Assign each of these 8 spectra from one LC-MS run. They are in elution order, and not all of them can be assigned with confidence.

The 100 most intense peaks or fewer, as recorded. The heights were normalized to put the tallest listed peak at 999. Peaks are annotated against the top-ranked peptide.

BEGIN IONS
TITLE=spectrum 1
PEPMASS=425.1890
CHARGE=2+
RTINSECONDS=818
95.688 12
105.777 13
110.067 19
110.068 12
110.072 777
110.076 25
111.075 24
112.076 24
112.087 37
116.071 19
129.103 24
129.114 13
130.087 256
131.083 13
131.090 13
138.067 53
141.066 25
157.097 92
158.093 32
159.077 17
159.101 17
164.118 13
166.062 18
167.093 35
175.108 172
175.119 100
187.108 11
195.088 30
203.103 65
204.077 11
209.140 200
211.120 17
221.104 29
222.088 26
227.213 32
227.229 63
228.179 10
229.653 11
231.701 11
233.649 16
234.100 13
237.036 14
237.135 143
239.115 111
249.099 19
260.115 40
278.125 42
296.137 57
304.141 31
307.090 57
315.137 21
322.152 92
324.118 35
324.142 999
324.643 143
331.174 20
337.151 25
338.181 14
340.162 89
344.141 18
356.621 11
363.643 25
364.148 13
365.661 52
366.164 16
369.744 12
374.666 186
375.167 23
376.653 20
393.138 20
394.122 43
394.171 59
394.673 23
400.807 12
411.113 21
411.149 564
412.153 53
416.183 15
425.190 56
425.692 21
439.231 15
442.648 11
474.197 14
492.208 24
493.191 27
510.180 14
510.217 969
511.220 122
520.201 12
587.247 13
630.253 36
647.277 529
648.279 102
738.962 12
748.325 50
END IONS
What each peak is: 110.072 (immonium H), 111.075 (immonium H isotope), 112.087 (immonium R-NH3), 129.114 (immonium R), 158.093 (y1-NH3), 175.108 (a2), 175.119 (y1), 187.108 (VS internal), 203.103 (b2), 209.140 (HV-CO internal), 211.120 (TH-CO internal), 221.104 (TH-H2O internal), 237.036 (SC[+45.9877] internal), 237.135 (HV internal), 239.115 (TH internal), 307.090 (y2-NH3), 315.137 (y5-H2O++), 322.152 (b3-H2O), 324.118 (y2), 324.142 (y5++), 324.643 (y5++ isotope), 338.181 (THV internal), 340.162 (b3), 365.661 (y6-H2O++), 366.164 (y6-H2O++ isotope), 374.666 (y6++), 375.167 (y6++ isotope), 393.138 (y3-H2O), 394.122 (y3-NH3), 411.149 (y3), 412.153 (y3 isotope), 416.183 (precursor-H2O++), 425.190 (precursor++), 425.692 (precursor++ isotope), 439.231 (b4), 492.208 (y4-H2O), 493.191 (y4-NH3), 510.217 (y4), 511.220 (y4 isotope), 630.253 (y5-NH3), 647.277 (y5), 648.279 (y5 isotope), 748.325 (y6)
Candidate peptides:
1) TTHVSC[+45.9877]R, probable
From protein: Elongation factor 1-alpha (eef1a1l3, Q7ZWA1)

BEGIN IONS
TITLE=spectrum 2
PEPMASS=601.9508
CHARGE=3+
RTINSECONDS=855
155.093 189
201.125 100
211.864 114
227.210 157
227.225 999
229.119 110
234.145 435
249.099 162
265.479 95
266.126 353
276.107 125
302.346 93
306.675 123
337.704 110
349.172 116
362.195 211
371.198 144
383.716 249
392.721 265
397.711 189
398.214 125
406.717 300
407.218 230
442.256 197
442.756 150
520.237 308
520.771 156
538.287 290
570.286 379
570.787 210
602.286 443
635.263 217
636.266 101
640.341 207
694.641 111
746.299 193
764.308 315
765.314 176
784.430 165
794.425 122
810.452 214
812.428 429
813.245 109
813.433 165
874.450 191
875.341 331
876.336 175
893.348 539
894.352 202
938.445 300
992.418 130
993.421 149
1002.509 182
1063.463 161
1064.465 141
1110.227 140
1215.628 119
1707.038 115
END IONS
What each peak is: 201.125 (VE-CO internal), 229.119 (VE internal), 234.145 (y2), 349.172 (y3), 362.195 (b6-H2O++), 371.198 (b6++), 397.711 (b7-H2O++), 398.214 (b7-H2O++ isotope), 406.717 (b7++), 407.218 (b7++ isotope), 520.237 (y5), 520.771 (b9++), 635.263 (y6), 636.266 (y6 isotope), 640.341 (b5), 746.299 (y7-H2O), 764.308 (y7), 765.314 (y7 isotope), 784.430 (a7), 812.428 (b7), 813.433 (b7 isotope), 875.341 (y8-H2O), 893.348 (y8), 894.352 (y8 isotope), 992.418 (y9), 993.421 (y9 isotope), 1063.463 (y10), 1064.465 (y10 isotope)
Candidate peptides:
1) RKPEETAVEEN[Deamidated]GNDSK, confident
Error: +1.3 ppm | Intensity explained: 48% | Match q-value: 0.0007 | From protein: Protein phosphatase 1G (ppm1g, F1QJE5)

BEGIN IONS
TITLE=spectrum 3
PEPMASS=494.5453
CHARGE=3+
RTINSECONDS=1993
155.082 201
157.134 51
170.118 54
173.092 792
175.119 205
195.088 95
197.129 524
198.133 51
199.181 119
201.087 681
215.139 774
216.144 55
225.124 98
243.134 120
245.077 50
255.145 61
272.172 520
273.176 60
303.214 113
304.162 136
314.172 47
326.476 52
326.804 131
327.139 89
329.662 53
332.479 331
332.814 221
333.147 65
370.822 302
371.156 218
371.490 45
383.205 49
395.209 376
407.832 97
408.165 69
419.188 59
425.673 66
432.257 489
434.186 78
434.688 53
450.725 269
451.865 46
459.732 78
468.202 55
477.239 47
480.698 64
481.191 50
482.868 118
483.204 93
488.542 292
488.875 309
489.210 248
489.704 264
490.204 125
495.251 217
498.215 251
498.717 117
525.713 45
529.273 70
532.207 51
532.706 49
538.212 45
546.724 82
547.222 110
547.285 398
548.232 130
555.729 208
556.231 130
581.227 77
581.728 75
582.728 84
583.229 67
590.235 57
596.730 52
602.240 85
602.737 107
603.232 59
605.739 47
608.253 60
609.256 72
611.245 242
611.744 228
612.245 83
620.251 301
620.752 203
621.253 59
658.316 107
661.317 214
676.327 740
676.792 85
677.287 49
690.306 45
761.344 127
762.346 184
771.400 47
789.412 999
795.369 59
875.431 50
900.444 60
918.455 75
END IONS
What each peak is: nothing assigned
Candidate peptides: no peptide assigned

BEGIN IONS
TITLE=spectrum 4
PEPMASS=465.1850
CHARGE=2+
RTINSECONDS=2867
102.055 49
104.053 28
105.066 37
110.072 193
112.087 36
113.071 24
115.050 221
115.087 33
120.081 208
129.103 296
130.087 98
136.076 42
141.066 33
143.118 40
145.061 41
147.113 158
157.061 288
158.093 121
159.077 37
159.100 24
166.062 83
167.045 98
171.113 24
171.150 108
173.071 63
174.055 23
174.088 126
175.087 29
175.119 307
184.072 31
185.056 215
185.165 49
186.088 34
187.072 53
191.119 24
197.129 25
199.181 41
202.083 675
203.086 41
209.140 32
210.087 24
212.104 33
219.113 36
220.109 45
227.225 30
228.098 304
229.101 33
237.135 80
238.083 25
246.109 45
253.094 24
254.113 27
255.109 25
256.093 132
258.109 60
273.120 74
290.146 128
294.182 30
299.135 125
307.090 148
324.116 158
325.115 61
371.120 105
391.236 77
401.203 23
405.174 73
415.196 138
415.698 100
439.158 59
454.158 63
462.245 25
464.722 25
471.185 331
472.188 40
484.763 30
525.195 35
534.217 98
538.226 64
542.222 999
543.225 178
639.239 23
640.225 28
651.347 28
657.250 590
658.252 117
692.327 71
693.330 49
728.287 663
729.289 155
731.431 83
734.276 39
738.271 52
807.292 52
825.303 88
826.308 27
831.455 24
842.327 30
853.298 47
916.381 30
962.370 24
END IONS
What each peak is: 112.087 (immonium R-NH3), 120.081 (immonium F), 158.093 (y1-NH3), 159.077 (AD-CO internal), 174.088 (a2), 175.119 (y1), 184.072 (b2-H2O), 185.056 (b2-NH3), 186.088 (NA internal), 187.072 (AD internal), 191.119 (AF-CO internal), 202.083 (b2), 203.086 (b2 isotope), 219.113 (AF internal), 255.109 (b3-H2O), 256.093 (b3-NH3), 258.109 (ADA internal), 273.120 (b3), 307.090 (y2-NH3), 324.116 (y2), 371.120 (b4-NH3), 454.158 (y3-NH3), 471.185 (y3), 472.188 (y3 isotope), 525.195 (y4-NH3), 542.222 (y4), 543.225 (y4 isotope), 639.239 (y5-H2O), 640.225 (y5-NH3), 657.250 (y5), 658.252 (y5 isotope), 728.287 (y6), 729.289 (y6 isotope), 825.303 (y7-NH3), 826.308 (y7-NH3 isotope), 842.327 (y7)
Candidate peptides:
1) SNADAFC[+45.9877]R, probable

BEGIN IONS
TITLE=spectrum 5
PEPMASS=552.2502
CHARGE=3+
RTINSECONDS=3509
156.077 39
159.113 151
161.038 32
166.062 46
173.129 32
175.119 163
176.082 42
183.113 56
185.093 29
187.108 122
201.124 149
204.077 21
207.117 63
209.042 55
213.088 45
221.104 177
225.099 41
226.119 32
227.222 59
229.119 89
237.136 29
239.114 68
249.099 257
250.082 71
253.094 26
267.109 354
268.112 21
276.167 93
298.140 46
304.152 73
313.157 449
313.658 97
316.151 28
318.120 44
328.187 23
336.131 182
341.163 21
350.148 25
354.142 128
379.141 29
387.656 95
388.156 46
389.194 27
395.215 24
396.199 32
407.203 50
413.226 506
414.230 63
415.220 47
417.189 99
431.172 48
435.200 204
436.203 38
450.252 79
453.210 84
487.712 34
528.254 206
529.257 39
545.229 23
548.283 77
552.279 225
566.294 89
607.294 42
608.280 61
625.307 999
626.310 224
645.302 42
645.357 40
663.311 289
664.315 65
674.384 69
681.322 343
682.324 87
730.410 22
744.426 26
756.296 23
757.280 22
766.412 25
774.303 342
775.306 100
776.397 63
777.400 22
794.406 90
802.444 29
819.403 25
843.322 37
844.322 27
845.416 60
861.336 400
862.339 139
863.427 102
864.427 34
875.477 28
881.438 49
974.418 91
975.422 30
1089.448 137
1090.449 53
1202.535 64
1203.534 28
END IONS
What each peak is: 159.113 (SV-CO internal), 173.129 (LS-CO internal), 175.119 (y1), 183.113 (LS-H2O internal), 185.093 (PD-CO internal), 187.108 (SV internal), 201.124 (LS internal), 207.117 (y3++), 213.088 (PD internal), 225.099 (HS internal), 229.119 (LD internal), 239.114 (a2), 249.099 (b2-H2O), 253.094 (DH internal), 267.109 (b2), 268.112 (b2 isotope), 276.167 (y2), 298.140 (DLS-H2O internal), 304.152 (y5-H2O++), 313.157 (y5++), 313.658 (y5++ isotope), 316.151 (DLS internal), 328.187 (VLD internal), 336.131 (b3-H2O), 341.163 (b6++), 350.148 (PDH internal), 354.142 (b3), 379.141 (y6-NH3++), 387.656 (y6++), 388.156 (y6++ isotope), 395.215 (y3-H2O), 396.199 (y3-NH3), 413.226 (y3), 414.230 (y3 isotope), 415.220 (SVLD internal), 431.172 (y7++), 435.200 (b4-H2O), 436.203 (b4-H2O isotope), 453.210 (b4), 487.712 (y8++), 528.254 (y4), 529.257 (y4 isotope), 545.229 (y9++), 548.283 (b5-H2O), 566.294 (b5), 607.294 (y5-H2O), 608.280 (y5-NH3), 625.307 (y5), 626.310 (y5 isotope), 663.311 (b6-H2O), 664.315 (b6-H2O isotope), 681.322 (b6), 682.324 (b6 isotope), 756.296 (y6-H2O), 757.280 (y6-NH3), 766.412 (a7), 774.303 (y6), 775.306 (y6 isotope), 776.397 (b7-H2O), 777.400 (b7-H2O isotope), 794.406 (b7), 843.322 (y7-H2O), 844.322 (y7-H2O isotope), 861.336 (y7), 862.339 (y7 isotope), 863.427 (b8-H2O), 864.427 (b8-H2O isotope), 881.438 (b8), 974.418 (y8), 975.422 (y8 isotope), 1089.448 (y9), 1090.449 (y9 isotope), 1202.535 (y10), 1203.534 (y10 isotope)
Candidate peptides:
1) EHSVLDLSC[+45.9877]PDHTR, probable

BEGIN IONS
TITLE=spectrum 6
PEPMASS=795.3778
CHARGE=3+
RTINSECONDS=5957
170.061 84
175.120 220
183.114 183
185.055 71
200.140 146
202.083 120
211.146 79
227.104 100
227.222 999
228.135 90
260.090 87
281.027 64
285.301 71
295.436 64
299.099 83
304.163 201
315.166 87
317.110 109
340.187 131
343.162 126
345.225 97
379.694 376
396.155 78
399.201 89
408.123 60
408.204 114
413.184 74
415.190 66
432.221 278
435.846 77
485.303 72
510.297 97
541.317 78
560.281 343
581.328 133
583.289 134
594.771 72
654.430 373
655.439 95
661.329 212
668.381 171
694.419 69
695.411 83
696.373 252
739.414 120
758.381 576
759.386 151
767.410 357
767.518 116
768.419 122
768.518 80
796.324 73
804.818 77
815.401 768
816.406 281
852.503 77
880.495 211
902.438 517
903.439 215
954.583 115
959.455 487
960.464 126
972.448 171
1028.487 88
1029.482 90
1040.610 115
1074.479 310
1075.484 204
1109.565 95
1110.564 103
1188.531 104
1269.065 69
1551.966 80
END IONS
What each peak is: 175.120 (y1), 202.083 (SN internal), 227.104 (PE internal), 228.135 (LGG internal), 260.090 (GDS internal), 299.099 (DSN-H2O internal), 304.163 (y2), 317.110 (DSN internal), 340.187 (PEL internal), 343.162 (LGGD internal), 379.694 (y6++), 399.201 (y7-H2O++), 408.204 (y7++), 413.184 (b3), 415.190 (y3-NH3), 432.221 (y3), 510.297 (PELGI internal), 560.281 (y4), 581.328 (PELGIA internal), 583.289 (b5), 594.771 (y11++), 661.329 (y5), 668.381 (a6), 696.373 (b6), 739.414 (a7), 758.381 (y6), 759.386 (y6 isotope), 767.410 (b7), 768.419 (b7 isotope), 815.401 (y7), 816.406 (y7 isotope), 852.503 (a8), 880.495 (b8), 902.438 (y8), 903.439 (y8 isotope), 959.455 (y9), 960.464 (y9 isotope), 1074.479 (y10), 1075.484 (y10 isotope), 1109.565 (b11), 1110.564 (b11 isotope), 1188.531 (y11)
Candidate peptides:
1) WPELGIALGGDSNN[Deamidated]GSGPTQQER, probable
Error: +3.2 ppm | Intensity explained: 68% | From protein: La ribonucleoprotein 6, translational regulator a (larp6a, Q6PHD4)

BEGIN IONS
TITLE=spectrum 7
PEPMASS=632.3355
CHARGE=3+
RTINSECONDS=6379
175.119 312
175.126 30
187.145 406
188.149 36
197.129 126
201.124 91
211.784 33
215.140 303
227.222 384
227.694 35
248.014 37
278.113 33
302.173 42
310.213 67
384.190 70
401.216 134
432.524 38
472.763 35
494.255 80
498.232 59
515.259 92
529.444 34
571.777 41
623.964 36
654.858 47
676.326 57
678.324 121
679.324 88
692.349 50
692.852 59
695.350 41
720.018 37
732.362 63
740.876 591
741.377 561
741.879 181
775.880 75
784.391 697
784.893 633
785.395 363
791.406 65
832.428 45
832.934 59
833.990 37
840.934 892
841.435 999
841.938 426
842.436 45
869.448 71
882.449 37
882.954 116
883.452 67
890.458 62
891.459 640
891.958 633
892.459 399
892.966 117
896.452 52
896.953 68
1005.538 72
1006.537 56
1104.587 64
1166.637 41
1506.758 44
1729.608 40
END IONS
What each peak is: 175.119 (y1), 187.145 (a2), 188.149 (a2 isotope), 197.129 (b2-H2O), 201.124 (IS internal), 215.140 (b2), 278.113 (YN internal), 302.173 (TIS internal), 310.213 (b3-H2O), 384.190 (y3-NH3), 401.216 (y3), 498.232 (y4-NH3), 515.259 (y4), 571.777 (y9++), 678.324 (y5), 679.324 (y5 isotope), 692.349 (y11++), 692.852 (y11++ isotope), 732.362 (y12-NH3++), 740.876 (y12++), 741.377 (y12++ isotope), 741.879 (y12++ 2nd isotope), 775.880 (y13-NH3++), 784.391 (y13++), 784.893 (y13++ isotope), 785.395 (y13++ 2nd isotope), 791.406 (y6), 832.428 (y14-NH3++), 832.934 (y14-NH3++ isotope), 840.934 (y14++), 841.435 (y14++ isotope), 841.938 (y14++ 2nd isotope), 842.436 (y14++ 3rd isotope), 882.449 (y15-H2O++), 890.458 (b8), 891.459 (y15++), 891.958 (y15++ isotope), 892.459 (y15++ 2nd isotope), 892.966 (y15++ 3rd isotope), 1005.538 (y8), 1006.537 (y8 isotope), 1104.587 (b10)
Candidate peptides:
1) ITISPLQDLTLYNPER, carrying a sodium ion in place of a proton (+21.982 Da) at an undetermined site, probable

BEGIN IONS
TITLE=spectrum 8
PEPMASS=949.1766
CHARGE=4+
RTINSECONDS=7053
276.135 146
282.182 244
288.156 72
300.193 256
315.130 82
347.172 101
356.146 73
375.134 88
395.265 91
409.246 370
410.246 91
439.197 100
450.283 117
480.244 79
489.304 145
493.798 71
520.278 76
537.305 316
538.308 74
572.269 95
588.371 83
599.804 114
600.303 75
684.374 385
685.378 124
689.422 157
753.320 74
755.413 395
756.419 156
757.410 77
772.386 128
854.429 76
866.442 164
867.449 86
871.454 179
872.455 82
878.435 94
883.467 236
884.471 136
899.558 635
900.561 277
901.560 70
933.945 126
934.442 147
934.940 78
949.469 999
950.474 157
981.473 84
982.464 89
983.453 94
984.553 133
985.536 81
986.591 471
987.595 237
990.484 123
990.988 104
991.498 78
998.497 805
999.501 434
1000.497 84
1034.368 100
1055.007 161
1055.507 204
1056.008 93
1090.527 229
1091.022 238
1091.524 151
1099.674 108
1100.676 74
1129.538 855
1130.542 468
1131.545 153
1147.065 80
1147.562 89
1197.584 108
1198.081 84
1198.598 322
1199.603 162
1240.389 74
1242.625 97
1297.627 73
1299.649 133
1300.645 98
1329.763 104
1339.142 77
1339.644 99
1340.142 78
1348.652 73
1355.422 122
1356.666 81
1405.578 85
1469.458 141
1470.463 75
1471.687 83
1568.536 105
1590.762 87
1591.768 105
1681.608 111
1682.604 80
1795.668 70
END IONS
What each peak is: 276.135 (FQ internal), 282.182 (b3-H2O), 288.156 (SLS internal), 300.193 (b3), 315.130 (DQA internal), 347.172 (QAF internal), 375.134 (MDQ internal), 395.265 (b4-H2O), 409.246 (y3), 410.246 (y3 isotope), 439.197 (FQY internal), 520.278 (y4-NH3), 537.305 (y4), 538.308 (y4 isotope), 684.374 (y5), 685.378 (y5 isotope), 755.413 (y6), 756.419 (y6 isotope), 757.410 (b7), 854.429 (b8-NH3), 866.442 (y7-NH3), 867.449 (y7-NH3 isotope), 871.454 (b8), 872.455 (b8 isotope), 883.467 (y7), 884.471 (y7 isotope), 981.473 (y8-NH3), 998.497 (y8), 999.501 (y8 isotope), 1000.497 (y8 2nd isotope), 1129.538 (y9), 1130.542 (y9 isotope), 1131.545 (y9 2nd isotope), 1242.625 (y10), 1299.649 (y11), 1300.645 (y11 isotope), 1356.666 (y12), 1405.578 (y25++), 1471.687 (y13), 1590.762 (b14), 1591.768 (b14 isotope)
Candidate peptides:
1) LVSLSEQNLVDC[+45.9877]SRPEGNEGC[+45.9877]N[+0.9840]GGLMDQAFQYVK, likely
2) LVSLSEQNLVDC[+45.9877]SRPEGNEGC[+45.9877]NGGLMDQAFQYVK at M+1, unlikely
From protein: Cathepsin La isoform X1 (ctsla, A0A8M2BCJ2)

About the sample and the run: Species sampled: Danio rerio. Anti-GFP agarose immunoprecipitation from oocyte or embryo lysates, on-bead tryptic digestion; nanoLC (PepMap C18, 120 min gradient) on Orbitrap Exploris 480 or Orbitrap Eclipse with FAIMS, data-dependent acquisition. The protease used was trypsin. For these spectra the fragmentation method was HCD.